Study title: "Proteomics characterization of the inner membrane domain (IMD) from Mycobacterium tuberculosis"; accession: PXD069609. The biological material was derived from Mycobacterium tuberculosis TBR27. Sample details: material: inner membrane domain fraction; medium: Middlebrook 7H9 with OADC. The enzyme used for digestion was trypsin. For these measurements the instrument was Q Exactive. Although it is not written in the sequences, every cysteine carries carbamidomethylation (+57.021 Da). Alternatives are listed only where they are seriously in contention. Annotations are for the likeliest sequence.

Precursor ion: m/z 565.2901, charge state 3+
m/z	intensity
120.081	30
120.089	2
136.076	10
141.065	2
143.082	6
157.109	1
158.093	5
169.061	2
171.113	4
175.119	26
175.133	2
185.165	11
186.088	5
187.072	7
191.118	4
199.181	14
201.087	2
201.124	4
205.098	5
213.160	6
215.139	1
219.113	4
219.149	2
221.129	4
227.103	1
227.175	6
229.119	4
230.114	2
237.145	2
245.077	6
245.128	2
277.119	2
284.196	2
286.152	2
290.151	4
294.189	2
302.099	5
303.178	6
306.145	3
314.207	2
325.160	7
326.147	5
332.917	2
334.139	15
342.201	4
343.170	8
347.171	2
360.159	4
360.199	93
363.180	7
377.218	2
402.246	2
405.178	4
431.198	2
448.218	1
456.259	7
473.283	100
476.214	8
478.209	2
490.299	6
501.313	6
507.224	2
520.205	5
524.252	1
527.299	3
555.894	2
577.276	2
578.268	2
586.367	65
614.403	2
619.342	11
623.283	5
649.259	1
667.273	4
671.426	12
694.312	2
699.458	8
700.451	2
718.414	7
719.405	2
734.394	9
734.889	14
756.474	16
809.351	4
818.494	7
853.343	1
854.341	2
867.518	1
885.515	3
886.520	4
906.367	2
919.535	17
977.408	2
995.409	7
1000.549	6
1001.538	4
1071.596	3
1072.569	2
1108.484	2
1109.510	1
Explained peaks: 175.12 -> y1; 303.18 -> y2; 360.20 -> y3; 473.28 -> y4; 237.15 -> y4^2+; 586.37 -> y5; 699.46 -> y6; 756.47 -> y7; 885.52 -> y8; 1000.55 -> y9; 143.08 -> b2; 290.15 -> b3; 347.17 -> b4; 476.21 -> b5; 623.28 -> b6; 694.31 -> b7; 809.35 -> b8; 995.41 -> b10; 1108.48 -> b11; 157.11 -> y1-18; 158.09 -> y1-17; 286.15 -> y2-17; 343.17 -> y3-17; 456.26 -> y4-17; 977.41 -> b10-18; 448.22 -> a5; 169.06 -> internal-GE-18; 171.11 -> internal-GL; 186.09 -> internal-GQ; 187.07 -> internal-GE; 191.12 -> internal-AF-28; 199.18 -> internal-LL-28; 205.10 -> internal-FG; 219.11 -> internal-AF; 227.18 -> internal-LL; 245.08 -> internal-DE; 277.12 -> internal-EF; 284.20 -> internal-GLL; 302.10 -> internal-DEG; 334.14 -> internal-FGE; 405.18 -> internal-AFGE; 120.08 -> Imm-F; 700.45 -> y6 M+1; 1001.54 -> y9 M+1
Best match: AAFGEFADEGLLIGQR (confident, 99%)
PTMs: none
Molecular formula: C76H116N20O24
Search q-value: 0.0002
Source protein: Epimerase family protein Rv2216 (Rv2216, P9WGP7)
Residues: 256-271
Organism: Mycobacterium tuberculosis
Residues the ladder does not order: none